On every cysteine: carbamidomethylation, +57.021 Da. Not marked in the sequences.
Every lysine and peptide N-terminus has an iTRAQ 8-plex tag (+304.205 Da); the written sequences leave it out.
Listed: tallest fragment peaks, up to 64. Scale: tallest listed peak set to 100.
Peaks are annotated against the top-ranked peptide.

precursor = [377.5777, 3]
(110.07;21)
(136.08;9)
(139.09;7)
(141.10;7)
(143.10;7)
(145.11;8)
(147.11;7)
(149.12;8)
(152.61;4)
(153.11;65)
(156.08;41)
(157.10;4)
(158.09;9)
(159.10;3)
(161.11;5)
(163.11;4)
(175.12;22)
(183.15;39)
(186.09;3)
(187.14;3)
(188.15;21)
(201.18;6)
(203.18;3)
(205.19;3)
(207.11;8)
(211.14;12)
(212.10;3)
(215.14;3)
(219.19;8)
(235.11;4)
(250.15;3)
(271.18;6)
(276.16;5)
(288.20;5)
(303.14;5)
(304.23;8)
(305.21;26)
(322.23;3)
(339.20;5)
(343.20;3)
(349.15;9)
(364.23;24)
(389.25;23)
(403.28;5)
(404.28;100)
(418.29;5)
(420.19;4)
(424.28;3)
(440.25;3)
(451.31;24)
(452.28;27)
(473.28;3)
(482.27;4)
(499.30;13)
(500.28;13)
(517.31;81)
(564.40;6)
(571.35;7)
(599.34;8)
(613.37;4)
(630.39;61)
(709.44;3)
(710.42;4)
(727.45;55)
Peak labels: {"175.12": "y1 +R", "288.20": "y2 +L", "389.25": "y3 +T", "517.31": "y4 +Q", "630.39": "y5 +L", "727.45": "y6 +P", "364.23": "y6++", "404.28": "b1 +V", "158.09": "y1-NH3", "271.18": "y2-NH3", "499.30": "y4-H2O", "500.28": "y4-NH3", "250.15": "y4-H2O++", "613.37": "y5-NH3", "709.44": "y6-H2O", "710.42": "y6-NH3", "183.15": "int PL-CO", "187.14": "int TL-CO", "211.14": "int PL", "215.14": "int TL", "339.20": "int PLQ", "343.20": "int LQT", "440.25": "int PLQT"}
Putative peptide: VPLQTLR 99%
Elemental formula: C44[13C]7H91N14[15N]O13
Share of listed intensity explained: 55%
Bonds covered: 6 of 6
Protein: Small ribosomal subunit protein uS3c (rps3, A0T0I5)
Species: Phaeodactylum tricornutum
Neutral mass: 1129.711 Da
Residues the ladder does not order: none

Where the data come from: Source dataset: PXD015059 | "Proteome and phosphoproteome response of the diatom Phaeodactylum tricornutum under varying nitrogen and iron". This one is from Phaeodactylum tricornutum. The digestion used trypsin. Measured on LTQ Orbitrap Velos.